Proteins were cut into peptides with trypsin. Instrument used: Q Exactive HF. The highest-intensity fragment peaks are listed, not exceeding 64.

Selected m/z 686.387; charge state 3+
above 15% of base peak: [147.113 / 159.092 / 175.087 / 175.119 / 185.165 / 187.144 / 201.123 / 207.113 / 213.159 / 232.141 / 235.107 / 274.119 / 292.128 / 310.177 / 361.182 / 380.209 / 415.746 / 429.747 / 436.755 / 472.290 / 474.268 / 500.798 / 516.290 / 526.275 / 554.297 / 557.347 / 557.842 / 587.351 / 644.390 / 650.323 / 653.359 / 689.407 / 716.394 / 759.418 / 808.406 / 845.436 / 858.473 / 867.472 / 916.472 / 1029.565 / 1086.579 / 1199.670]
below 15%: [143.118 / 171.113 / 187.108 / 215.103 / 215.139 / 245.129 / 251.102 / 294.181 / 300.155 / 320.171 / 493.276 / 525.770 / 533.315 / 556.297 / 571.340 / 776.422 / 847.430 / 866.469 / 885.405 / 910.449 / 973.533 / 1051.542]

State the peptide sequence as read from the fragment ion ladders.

Precursor (3+) at m/z 686.387: neutral mass 2056.139 Da.

Beginning at water plus a proton (19.018), read the y ions from the C-terminus:
y1 175.119: +156.101 = R
y2 232.141: +57.022 = G
y3 361.182: +129.041 = E
y4 474.268: +113.086 = L/I
y5 587.351: +113.083 = L/I
y6 716.394: +129.043 = E
y7 845.436: +129.042 = E
y8 916.472: +71.036 = A
y9 1029.565: +113.093 = L/I
y10 1086.579: +57.014 = G
y11 1199.670: +113.091 = L/I
Gap between the last y ion and the whole peptide (MH+): 857.48 = an open gap

b ladder as read from the N-terminus, with a proton (1.007) as the base:
b2 320.171: +319.164 = possibly R + Y (order not shown)
b4 516.290: +196.119 = possibly P + V (order not shown)
b5 644.390: +128.100 = K
b6 759.418: +115.028 = D
b7 858.473: +99.055 = V

The steps fix (319.164 Da)(196.119 Da)KDVLGLAEELLEGR, where a mass stands for residues that they leave open. I and L are not distinguished.

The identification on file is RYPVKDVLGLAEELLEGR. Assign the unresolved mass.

RY accounts for the 319.164 gap (calc. 319.164).
PV accounts for the 196.119 gap (calc. 196.121).
The whole peptide comes to 2056.132 Da, against 2056.139 measured.

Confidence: secure, 99%
What each peak is:
* 143.118 = int(LG-CO)
* 171.113 = int(LG)
* 175.119 = y_1
* 185.165 = int(VL-CO)
* 187.108 = int(DV-CO)
* 213.159 = int(VL)
* 215.103 = int(DV)
* 232.141 = y_2
* 294.181 = y_5++
* 300.155 = int(LEG)
* 320.171 = b_2
* 361.182 = y_3
* 380.209 = b_6++
* 429.747 = b_7++
* 474.268 = y_4
* 516.290 = b_4
* 571.340 = b_10++
* 587.351 = y_5
* 644.390 = b_5
* 716.394 = y_6
* 759.418 = b_6
* 845.436 = y_7
* 858.473 = b_7
* 916.472 = y_8
* 1029.565 = y_9
* 1086.579 = y_10
* 1199.670 = y_11